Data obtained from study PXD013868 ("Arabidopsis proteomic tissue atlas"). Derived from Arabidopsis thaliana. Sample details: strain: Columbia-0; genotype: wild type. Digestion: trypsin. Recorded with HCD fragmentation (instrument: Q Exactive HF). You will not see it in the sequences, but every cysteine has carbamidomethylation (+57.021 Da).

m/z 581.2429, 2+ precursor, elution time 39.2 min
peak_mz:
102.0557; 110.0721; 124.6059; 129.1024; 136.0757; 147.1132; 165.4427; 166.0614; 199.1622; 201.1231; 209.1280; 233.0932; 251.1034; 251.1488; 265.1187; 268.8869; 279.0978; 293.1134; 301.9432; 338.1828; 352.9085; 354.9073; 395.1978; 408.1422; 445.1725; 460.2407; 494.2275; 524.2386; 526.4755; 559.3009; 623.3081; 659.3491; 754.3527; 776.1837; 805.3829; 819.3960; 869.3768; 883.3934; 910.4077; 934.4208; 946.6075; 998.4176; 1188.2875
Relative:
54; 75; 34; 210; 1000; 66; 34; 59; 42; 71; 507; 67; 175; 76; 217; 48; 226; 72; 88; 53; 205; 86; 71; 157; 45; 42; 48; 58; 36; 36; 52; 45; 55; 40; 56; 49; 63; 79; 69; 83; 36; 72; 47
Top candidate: YDEMVETM[+15.9949]K (prob. 99%)
PTMs: oxidation on M8
Calculated monoisotopic mass: 1160.4730 Da
Error: -1.5 ppm
Explained intensity: 52%
Backbone bonds with an ion: 7 of 8
Peaks accounted for: 102.0557 [immonium E] | 129.1024 [y(1)-H2O+] | 136.0757 [immonium Y] | 147.1132 [y(1)+] | 251.1034 [a(2)+] | 279.0978 [b(2)+] | 395.1978 [y(3)+] | 408.1422 [b(3)+] | 460.2407 [y(4)-CH4SO+] | 524.2386 [y(4)+] | 623.3081 [y(5)+] | 754.3527 [y(6)+] | 819.3960 [y(7)-CH4SO+] | 883.3934 [y(7)+] | 934.4208 [y(8)-CH4SO+] | 998.4176 [y(8)+]